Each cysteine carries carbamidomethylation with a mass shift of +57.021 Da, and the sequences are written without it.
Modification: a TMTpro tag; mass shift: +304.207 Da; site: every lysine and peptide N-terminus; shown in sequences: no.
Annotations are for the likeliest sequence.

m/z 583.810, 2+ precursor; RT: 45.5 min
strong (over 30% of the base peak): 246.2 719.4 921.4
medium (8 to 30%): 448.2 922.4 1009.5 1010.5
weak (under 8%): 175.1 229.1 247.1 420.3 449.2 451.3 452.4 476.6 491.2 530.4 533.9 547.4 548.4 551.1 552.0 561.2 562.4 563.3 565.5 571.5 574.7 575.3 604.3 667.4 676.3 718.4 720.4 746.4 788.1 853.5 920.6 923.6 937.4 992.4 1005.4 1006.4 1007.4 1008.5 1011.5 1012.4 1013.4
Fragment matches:
175.1	y1
246.2	y2
448.2	y4
676.3	y6
491.2	b1
604.3	b2
719.4	b3
921.4	b5
992.4	b6
229.1	y2-NH3
449.2	y4 M+1
720.4	b3 M+1
922.4	b5 M+1
Best hit: WLDSDAR 0.98
Modified residues: only the fixed ones
Elemental formula: C45[13C]7H80N12[15N]2O16
Theoretical neutral mass: 1165.6052 Da
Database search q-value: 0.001
Source protein: Bifunctional epoxide hydrolase 2 (EPHX2, P34913)
Residues: 541-547
Species: Homo sapiens
Observed mass: 1165.605 Da

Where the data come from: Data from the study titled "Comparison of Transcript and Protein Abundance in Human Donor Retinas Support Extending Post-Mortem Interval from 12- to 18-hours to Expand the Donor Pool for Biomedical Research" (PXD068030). This one is from Homo sapiens. Sample conditions: material: retina (macular punch inferior to fovea); mixed in multiplex: post-mortem interval 12 h and 18 h, 7 donors; fraction: high pH fraction 22% acetonitrile. The sample was digested using trypsin. These are CID spectra acquired on Orbitrap Eclipse. Fragment tolerance: 0.5 m/z.